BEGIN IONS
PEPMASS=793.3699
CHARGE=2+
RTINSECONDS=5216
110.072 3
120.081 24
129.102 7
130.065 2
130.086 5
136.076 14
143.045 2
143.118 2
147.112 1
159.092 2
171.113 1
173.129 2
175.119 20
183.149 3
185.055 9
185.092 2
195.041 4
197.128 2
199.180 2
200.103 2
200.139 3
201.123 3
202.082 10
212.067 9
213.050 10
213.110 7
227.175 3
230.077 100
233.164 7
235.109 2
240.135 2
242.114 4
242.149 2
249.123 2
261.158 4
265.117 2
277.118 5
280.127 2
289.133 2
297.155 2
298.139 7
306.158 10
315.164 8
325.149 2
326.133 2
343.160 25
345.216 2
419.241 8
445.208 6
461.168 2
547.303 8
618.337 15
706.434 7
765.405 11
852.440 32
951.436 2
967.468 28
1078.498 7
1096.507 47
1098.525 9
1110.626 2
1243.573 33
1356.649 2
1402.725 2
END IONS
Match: DNLFEDSFAQIMR (99%)
Mods: none; Chemical formula: C69H104N18O23S; Backbone bonds with an ion: 11 of 12; Protein's organism: Dreissena polymorpha
Fragment assignments:
230.077	b2
1096.507	y9
1243.573	y10
852.440	y7
967.468	y8
343.160	b3
120.081	imm F
175.119	y1
618.337	y5
765.405	y6
202.082	a2
213.050	b2-NH3
306.158	y2
212.067	b2-H2O
315.164	a3
419.241	y3
547.303	y4
233.164	int LF-CO
1078.498	y9-H2O
277.118	int FE
261.158	int LF
326.133	b3-NH3
249.123	int FE-CO
1356.649	y11
200.103	int AQ
289.133	y2-NH3
235.109	int SF
325.149	b3-H2O
242.149	int QI

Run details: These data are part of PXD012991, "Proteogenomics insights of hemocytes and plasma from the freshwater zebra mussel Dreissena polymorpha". Sample: Dreissena polymorpha. Digest: trypsin. Tandem mass spectra were obtained on Q Exactive.